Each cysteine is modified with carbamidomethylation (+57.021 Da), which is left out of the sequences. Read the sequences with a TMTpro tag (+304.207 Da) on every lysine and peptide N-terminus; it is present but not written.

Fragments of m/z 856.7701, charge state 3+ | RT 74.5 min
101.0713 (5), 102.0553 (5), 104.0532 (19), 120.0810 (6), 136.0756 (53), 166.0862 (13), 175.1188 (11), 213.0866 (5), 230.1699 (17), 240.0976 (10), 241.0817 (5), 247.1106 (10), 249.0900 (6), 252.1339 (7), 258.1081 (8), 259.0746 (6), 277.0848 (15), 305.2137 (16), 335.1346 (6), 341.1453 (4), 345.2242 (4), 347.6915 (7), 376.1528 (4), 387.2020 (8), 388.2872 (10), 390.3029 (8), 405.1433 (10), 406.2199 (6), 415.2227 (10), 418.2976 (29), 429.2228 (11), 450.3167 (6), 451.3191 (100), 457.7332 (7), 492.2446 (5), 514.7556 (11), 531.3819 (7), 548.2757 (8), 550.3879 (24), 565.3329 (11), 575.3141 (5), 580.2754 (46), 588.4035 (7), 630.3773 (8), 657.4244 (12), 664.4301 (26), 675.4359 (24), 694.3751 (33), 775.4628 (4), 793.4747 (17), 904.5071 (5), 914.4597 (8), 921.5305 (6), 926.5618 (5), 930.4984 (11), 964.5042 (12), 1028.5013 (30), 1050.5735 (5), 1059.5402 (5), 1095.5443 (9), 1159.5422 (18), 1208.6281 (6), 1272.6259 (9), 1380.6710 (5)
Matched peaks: {"y1": 451.3191, "y2": 550.3879, "y3": 664.4301, "y4": 793.4747, "y5": 921.5305, "y6": 1050.5735, "b1": 418.2976, "b2": 565.3329, "b3": 694.3751, "b5": 914.4597, "b6": 1028.5013, "b7": 1159.5422, "b8": 1272.6259, "y4-H2O": 775.4628, "y5-NH3": 904.5071, "b3-CH4SO": 630.3773, "b6-CH4SO": 964.5042, "b7-CH4SO": 1095.5443, "b8-CH4SO": 1208.6281, "a1": 390.3029, "internal-EQ-H2O": 240.0976, "internal-VM(+15.99)": 247.1106, "internal-M(+15.99)E-CO": 249.0900, "internal-EQ": 258.1081, "internal-M(+15.99)E-H2O": 259.0746, "internal-M(+15.99)E": 277.0848, "internal-YGN": 335.1346, "internal-VM(+15.99)E": 376.1528, "internal-M(+15.99)EQ": 405.1433, "imm. Q": 101.0713, "imm. E": 102.0553, "imm. M": 104.0532, "imm. Y": 136.0756, "intact tag": 305.2137}
Peptide candidates:
#1 LM(+15.99)EYGNMLVM(+15.99)EQENVK (near certain)
Precursor mass error: -1.8 ppm | Explained intensity: 65% | Backbone bonds with an ion: 13 of 15 | Observed mass: 2567.288 Da
Another precursor seems to contribute: LIGSPPGYVGYTEGGQLTEAVR [z=3] - y1 175.1188, y3 345.2242, b2 531.3819, y5 575.3141, b3 588.4035, b4 675.4359, b7 926.5618, y9 930.4984, y10 1059.5402, y13 1380.6710

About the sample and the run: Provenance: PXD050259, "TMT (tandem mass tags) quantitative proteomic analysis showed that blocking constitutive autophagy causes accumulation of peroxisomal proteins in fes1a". Organism(s): Arabidopsis thaliana. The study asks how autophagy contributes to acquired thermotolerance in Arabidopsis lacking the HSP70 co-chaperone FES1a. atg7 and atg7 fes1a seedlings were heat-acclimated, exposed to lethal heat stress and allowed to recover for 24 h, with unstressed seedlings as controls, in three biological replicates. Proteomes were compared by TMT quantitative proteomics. The sample: material: seedlings; medium: MS solid medium. Proteolysis: trypsin. How were the spectra acquired? On Q Exactive HF, using HCD.